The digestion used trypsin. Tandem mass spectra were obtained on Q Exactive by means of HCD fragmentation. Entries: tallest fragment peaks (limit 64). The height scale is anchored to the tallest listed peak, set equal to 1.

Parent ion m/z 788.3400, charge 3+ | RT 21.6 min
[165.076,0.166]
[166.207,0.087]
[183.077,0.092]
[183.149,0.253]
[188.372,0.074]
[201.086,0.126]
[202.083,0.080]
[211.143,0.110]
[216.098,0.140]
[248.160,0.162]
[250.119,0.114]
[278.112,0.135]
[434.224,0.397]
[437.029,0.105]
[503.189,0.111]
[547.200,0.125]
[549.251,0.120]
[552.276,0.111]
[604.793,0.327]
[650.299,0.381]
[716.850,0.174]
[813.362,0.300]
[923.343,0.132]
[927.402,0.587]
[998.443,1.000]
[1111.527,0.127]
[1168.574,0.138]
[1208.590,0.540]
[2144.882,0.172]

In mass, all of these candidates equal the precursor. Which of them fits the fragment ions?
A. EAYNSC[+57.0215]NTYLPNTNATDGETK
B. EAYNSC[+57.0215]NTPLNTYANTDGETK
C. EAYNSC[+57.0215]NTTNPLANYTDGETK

(C)

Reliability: high
Explained peaks:
b2-H2O: 183.08
PL-CO internal: 183.15
b2: 201.09
NS internal: 202.08
PL internal: 211.14
NT internal: 216.10
y2: 248.16
YN-CO internal: 250.12
YN internal: 278.11
y4: 434.22
y5: 549.25
y11++: 604.79
y6: 650.30
y7: 813.36
y8: 927.40
y9: 998.44
y10: 1111.53
y11: 1208.59